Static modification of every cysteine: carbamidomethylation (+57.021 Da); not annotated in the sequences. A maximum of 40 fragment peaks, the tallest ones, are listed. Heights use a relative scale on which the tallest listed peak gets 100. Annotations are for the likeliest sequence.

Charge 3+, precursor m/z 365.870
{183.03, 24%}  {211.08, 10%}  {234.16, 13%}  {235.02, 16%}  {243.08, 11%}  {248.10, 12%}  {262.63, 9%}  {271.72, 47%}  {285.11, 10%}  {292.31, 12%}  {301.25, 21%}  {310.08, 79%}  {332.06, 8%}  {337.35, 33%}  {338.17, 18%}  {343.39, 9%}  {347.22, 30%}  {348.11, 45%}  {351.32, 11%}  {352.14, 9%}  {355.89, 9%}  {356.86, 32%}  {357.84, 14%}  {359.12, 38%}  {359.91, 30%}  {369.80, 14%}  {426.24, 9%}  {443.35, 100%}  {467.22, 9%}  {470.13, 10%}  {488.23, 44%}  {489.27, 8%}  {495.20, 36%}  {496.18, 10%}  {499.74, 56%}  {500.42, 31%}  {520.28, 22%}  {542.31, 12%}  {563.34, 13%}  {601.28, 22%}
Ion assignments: {"y(3) +SPR": 359.12, "y(4) +E": 488.23, "y(5) +L": 601.28, "y(5) 2+": 301.25, "y(6) 2+ +H": 369.80, "y(7) 2+ +F": 443.35, "y(8) 2+ +L": 499.74, "b(2) +PL": 211.08, "b(4) +FH": 495.20, "b(4) 2+": 248.10, "y(4) isotope": 489.27, "b(4) isotope": 496.18}
Proposed sequence: PLFHLESPR [near certain]
Formula: C51H78N14O13
Calculated mass: 1094.5873 Da
Backbone bonds with an ion: 6 of 8
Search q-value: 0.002
Neutral mass: 1094.588 Da
Peptide ends: one end was not made by the enzyme

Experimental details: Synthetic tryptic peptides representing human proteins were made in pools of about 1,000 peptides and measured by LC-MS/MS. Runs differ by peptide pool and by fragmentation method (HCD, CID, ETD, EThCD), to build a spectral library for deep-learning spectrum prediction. The sample: run type: standard; material: synthetic tryptic peptide pool. Measured on Orbitrap Fusion ETD (CID). MS2 resolution: low (0.5 m/z tolerance). Sample: chemically synthesised peptides.